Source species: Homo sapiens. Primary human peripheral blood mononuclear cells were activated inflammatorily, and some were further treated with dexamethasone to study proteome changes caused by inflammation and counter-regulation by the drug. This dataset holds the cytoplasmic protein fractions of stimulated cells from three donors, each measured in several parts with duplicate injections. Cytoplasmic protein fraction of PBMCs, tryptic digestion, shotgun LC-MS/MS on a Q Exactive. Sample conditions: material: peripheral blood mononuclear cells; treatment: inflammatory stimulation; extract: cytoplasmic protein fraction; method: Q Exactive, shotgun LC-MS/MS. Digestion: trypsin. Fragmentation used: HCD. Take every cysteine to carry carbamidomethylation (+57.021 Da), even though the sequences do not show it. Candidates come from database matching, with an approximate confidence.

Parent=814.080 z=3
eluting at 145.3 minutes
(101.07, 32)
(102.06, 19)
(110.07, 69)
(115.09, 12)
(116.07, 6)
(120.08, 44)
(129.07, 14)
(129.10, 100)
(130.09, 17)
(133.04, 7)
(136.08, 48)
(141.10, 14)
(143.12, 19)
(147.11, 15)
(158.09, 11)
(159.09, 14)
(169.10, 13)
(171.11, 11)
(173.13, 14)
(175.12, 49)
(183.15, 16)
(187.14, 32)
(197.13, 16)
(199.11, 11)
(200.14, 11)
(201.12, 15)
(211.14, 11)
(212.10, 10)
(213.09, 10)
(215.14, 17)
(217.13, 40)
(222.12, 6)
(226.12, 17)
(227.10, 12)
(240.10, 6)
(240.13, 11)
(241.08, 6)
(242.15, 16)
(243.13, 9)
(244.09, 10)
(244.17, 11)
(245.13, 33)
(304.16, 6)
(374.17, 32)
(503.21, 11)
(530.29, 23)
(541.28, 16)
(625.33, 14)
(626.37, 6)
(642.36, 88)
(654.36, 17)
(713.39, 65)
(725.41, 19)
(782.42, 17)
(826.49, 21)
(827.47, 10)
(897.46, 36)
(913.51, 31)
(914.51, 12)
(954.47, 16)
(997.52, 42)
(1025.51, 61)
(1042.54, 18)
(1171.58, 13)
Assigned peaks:
mz,ion
175.12,y1 +R
304.16,y2 +E
642.36,y5 +PLQ
713.39,y6 +A
826.49,y7 +L
913.51,y8 +S
1042.54,y9 +E
1171.58,y10 +E
541.28,b4
654.36,b5 +L
725.41,b6 +A
782.42,b7 +G
897.46,b8 +N(deam)
954.47,b9 +G
1025.51,b10 +A
158.09,y1-NH3
625.33,y5-NH3
626.37,a5
997.52,a10
226.12,GAP internal
242.15,LAG internal
244.09,AGN(deam) internal
374.17,PFE internal
503.21,PFEE internal
101.07,imm Q
102.06,imm E
120.08,imm F
Peptide call: RQQQLAGN(deam)GAPFEESLAPLQER, near certain, 99%
Modified residues: deamidation on N8; Elemental formula: C104H166N32O36; Calculated monoisotopic mass: 2439.2143 Da; Explained intensity: 51%; Organism: Homo sapiens